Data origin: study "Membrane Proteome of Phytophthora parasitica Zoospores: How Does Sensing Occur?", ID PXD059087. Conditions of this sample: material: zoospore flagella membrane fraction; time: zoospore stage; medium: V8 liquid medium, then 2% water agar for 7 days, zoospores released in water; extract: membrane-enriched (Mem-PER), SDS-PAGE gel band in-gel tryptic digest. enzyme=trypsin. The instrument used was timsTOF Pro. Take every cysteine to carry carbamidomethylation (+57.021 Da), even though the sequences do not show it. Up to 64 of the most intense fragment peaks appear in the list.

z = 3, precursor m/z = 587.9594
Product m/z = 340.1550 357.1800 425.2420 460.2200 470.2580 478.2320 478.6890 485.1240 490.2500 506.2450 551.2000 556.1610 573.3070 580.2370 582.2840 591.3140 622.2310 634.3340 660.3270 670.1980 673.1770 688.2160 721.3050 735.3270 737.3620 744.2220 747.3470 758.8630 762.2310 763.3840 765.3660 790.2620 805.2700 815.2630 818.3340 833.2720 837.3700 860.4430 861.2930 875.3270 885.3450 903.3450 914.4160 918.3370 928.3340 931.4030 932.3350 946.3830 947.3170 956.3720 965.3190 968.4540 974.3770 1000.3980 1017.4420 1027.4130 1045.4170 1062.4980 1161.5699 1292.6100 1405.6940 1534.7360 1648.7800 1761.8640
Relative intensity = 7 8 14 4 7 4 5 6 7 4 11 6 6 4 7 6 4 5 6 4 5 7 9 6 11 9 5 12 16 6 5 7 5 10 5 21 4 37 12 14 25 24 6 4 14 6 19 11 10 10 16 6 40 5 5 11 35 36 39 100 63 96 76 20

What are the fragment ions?
y11+ 1292.61 | y13+ 1534.74 | y14+ 1648.78 | y12+ 1405.69 | y10+ 1161.57 | y7+ 860.44 | y9+ 1062.50 | precursor+ 1761.86 | y13-H2O++ 758.86 | b3+ 357.18 | b3-NH3+ 340.16 | precursor-NH3+++ 582.28 | b4+ 470.26 | y6+ 763.38 | y5+ 634.33 | y4+ 506.25

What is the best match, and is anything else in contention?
{"LNELMVSDPEKEETK": 0.99}

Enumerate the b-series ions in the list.
b3 and b4.

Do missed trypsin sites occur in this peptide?
The count is 1, after K11.

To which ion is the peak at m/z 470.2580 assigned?
m/z 470.2580 represents b4+, namely the first 4 residues (LNEL), charge 1+.